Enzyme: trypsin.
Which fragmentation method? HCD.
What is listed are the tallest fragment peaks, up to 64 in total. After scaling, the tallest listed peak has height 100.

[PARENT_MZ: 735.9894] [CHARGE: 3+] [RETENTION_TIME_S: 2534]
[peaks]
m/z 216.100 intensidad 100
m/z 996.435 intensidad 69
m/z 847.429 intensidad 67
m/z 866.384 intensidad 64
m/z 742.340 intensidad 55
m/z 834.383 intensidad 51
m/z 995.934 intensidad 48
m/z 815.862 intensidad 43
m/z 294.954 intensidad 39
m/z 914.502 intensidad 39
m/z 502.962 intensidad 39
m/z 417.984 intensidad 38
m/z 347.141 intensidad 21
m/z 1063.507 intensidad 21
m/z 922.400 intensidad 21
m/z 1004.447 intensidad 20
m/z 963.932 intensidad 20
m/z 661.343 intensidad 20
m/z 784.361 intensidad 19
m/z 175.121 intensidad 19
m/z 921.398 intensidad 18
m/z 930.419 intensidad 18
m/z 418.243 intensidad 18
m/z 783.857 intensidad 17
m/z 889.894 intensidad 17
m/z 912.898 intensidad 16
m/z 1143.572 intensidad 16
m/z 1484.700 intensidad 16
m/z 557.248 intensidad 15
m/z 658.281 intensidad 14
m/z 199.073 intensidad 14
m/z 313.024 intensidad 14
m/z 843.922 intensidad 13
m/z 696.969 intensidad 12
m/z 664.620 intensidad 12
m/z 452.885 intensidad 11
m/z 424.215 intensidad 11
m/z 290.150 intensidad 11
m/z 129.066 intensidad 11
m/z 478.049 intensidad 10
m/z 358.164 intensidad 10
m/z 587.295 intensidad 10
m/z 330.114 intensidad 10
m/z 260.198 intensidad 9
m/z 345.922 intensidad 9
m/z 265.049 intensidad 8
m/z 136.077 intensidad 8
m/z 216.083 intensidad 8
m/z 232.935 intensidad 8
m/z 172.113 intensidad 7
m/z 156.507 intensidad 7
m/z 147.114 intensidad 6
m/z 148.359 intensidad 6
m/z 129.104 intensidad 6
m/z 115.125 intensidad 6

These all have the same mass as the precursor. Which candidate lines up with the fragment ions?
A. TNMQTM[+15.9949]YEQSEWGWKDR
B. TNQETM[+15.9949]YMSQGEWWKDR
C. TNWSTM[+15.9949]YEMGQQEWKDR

The answer is A, TNMQTM[+15.9949]YEQSEWGWKDR. Matched b and y ions per candidate: 14 for A, 5 for B and 5 for C.

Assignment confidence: confident, 99%
Identified fragments: immonium Y (136.077); y1 (175.121); b2-NH3 (199.073); b2 (216.100); y2 (290.150); b3-NH3 (330.114); b3 (347.141); y3 (418.243); y6++ (424.215); y4-NH3 (587.295); y5 (661.343); y11++ (742.340); y12-CH4SO++ (783.857); y12-CH4SO++ isotope (784.361); y12++ (815.862); y13-CH4SO++ (834.383); y6 (847.429); y13++ (866.384); y14-H2O++ (921.398); y14++ (930.419); y15-CH4SO++ (963.932); y15++ (995.934); y15++ isotope (996.435); y8 (1063.507)